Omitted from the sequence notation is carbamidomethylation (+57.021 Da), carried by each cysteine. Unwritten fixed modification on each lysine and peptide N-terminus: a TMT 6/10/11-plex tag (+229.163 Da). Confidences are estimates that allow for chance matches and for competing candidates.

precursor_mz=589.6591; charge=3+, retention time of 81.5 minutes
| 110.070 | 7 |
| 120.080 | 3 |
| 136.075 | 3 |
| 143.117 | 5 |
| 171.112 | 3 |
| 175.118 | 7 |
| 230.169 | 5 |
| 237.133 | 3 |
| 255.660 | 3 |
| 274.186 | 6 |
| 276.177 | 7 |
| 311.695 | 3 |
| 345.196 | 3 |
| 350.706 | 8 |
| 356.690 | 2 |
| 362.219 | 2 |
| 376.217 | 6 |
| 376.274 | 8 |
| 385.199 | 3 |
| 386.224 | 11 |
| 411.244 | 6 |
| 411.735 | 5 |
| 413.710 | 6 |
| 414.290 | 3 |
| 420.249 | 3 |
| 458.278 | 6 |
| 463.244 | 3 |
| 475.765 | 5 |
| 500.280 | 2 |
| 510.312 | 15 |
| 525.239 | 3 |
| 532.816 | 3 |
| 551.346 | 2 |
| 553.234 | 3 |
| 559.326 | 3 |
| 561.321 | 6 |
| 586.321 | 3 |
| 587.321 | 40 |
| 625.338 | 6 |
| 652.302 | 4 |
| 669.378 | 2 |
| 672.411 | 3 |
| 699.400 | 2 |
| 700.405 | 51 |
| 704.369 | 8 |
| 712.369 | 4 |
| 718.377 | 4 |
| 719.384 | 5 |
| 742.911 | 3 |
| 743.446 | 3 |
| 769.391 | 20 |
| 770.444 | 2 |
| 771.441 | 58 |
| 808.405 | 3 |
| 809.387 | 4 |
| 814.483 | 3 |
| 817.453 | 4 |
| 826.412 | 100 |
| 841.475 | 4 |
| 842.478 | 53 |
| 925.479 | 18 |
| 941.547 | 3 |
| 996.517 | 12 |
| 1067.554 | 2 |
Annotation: Imm-H (110.070), int(AV-CO) (143.117), int(AV) (171.112), y1 (175.118), tag ion (230.169), int(VH) (237.133), y4²⁺ (255.660), y2 (274.186), b1 (345.196), y6²⁺ (356.690), y7²⁺ (385.199), y3 (411.244), y8²⁺ (413.710), b2 (458.278), y9²⁺ (463.244), y4 (510.312), a3 (559.326), b3 (587.321), y5 (625.338), a4 (672.411), b4 (700.405), y6 (712.369), a5 (743.446), y7 (769.391), b5 (771.441), y8-H2O (808.405), y8-NH3 (809.387), a6 (814.483), y8 (826.412), b6 (842.478), y9 (925.479), b7 (941.547), y10 (996.517), y11 (1067.554)
Proposed peptide: DLELAAVGGSDVHVR
Reliability: 0.99
Competing matches: -
PTMs: only the fixed ones
Molecular formula: C73[13C]4H128N21[15N]O25
Cleavages seen: 14 of 14
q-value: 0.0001
From protein: Enoyl-[acyl-carrier-protein] reductase, mitochondrial (MECR, A0ABI8A2T1)
Species: Felis catus
Order not shown by the fragments: none

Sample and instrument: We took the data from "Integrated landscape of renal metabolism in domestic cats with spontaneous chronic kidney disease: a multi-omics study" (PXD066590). The sample was taken from Felis catus. Conditions of this sample: material: kidney cortex. The proteins underwent trypsin digestion. Analysis was carried out on Orbitrap Fusion Lumos.